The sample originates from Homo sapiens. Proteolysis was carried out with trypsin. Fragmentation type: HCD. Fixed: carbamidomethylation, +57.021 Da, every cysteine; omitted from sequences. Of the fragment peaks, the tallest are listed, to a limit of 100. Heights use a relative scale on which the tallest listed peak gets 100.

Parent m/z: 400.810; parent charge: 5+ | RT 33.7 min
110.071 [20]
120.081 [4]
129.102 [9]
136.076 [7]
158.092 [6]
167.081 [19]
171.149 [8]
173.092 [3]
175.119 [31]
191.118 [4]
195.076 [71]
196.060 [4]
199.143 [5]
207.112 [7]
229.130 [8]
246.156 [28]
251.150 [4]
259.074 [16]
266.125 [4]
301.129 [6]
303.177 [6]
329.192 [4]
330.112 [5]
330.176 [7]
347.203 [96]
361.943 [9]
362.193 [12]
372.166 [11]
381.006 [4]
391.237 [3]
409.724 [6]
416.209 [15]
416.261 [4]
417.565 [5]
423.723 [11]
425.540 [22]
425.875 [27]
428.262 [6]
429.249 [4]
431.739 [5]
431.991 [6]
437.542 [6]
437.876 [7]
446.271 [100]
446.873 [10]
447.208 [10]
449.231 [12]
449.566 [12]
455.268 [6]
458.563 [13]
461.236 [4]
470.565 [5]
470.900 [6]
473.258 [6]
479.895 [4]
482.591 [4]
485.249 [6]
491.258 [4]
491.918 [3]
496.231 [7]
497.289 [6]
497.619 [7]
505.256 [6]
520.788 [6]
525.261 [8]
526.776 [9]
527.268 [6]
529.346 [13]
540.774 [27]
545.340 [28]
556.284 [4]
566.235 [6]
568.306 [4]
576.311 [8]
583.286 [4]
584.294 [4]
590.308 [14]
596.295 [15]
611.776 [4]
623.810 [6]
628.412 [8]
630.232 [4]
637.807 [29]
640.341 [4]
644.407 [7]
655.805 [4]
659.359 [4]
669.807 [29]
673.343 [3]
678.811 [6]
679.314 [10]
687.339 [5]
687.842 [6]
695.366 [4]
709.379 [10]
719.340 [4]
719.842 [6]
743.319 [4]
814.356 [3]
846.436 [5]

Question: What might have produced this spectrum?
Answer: EM[Oxidation]AYHLAKMGAHVVVTAR - 99%

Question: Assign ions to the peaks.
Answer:
mz,ion
110.071,immonium H
136.076,immonium Y
158.092,y1-NH3
171.149,internal VV-CO
173.092,internal TA
175.119,y1
199.143,internal VV
229.130,y2-NH3
246.156,y2
251.150,internal HL
259.074,b2-H2O
266.125,internal GAH
301.129,internal YH
329.192,y3-H2O
330.112,b3-H2O
330.176,y3-NH3
347.203,y3
372.166,b6-H2O 2+
391.237,y7 2+
428.262,y4-H2O
429.249,y4-NH3
446.271,y4
455.268,y9 2+
485.249,internal AYHL
497.289,y14 3+
497.619,y14 3+ 13C
520.788,y10 2+
545.340,y5
630.232,b5-H2O
644.407,y6
669.807,b12-H2O 2+
678.811,b12 2+
679.314,b12 2+ 13C
719.340,b13-H2O 2+
719.842,b13-H2O 2+ 13C
743.319,b6-H2O
814.356,b7-H2O